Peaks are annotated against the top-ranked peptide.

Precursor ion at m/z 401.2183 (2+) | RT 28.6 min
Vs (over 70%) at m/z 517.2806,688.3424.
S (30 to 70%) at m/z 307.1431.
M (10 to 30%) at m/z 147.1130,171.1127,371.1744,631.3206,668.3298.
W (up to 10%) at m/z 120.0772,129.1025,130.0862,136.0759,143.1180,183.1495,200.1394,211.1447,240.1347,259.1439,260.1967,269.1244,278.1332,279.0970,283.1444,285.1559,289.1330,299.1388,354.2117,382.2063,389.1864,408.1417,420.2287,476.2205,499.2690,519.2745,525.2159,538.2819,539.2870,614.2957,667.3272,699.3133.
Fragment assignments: 147.1130: y(1); 307.1431: y(2); 420.2287: y(3); 517.2806: y(4); 259.1439: y(4)^2; 631.3206: y(5); 688.3424: y(6); 171.1127: b(2); 285.1559: b(3); 382.2063: b(4); 129.1025: y(1)-H2O; 130.0862: y(1)-NH3; 289.1330: y(2)-H2O; 499.2690: y(4)-H2O; 614.2957: y(5)-NH3; 143.1180: a(2); 354.2117: a(4); 183.1495: int PL-CO; 211.1447: int PL; 269.1244: int GNP; 371.1744: int PLC(+57.02)
Proposed peptide: IGNPLC(+57.02)K
Confidence: high, 99%
Modified residues: carbamidomethylation on C6
Formula: C34H60N10O10S
Mass error: +0.7 ppm
Share of listed intensity explained: 80%
Bond coverage: 6 of 6
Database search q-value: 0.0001
Measured neutral mass: 800.422 Da

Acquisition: The biological source of the sample is Plasmodium falciparum 3D7. The study tests how inhibiting N-myristoyltransferase with IMP-1002 during schizogony affects protein myristoylation in synchronized blood-stage Plasmodium falciparum. Parasites were metabolically labelled with the myristic acid analogue YnMyr for 11 hours (34 to 45 hours post-invasion) in the presence of IMP-1002 or DMSO. Labelled proteins were click-tagged, enriched on neutravidin and quantified label-free, with 3 biological replicates each injected 3 times. Conditions of this sample: strain: 3D7; material: schizont-stage parasites (saponin-lysed infected erythrocytes); treatment: vehicle (DMSO); time: 11 hours labelling, 34 to 45 hours post-invasion; medium: RPMI 1640 with Albumax II; extract: YnMyr-labelled proteins, neutravidin enriched. Digestion of the proteins employed trypsin. The instrument was Q Exactive.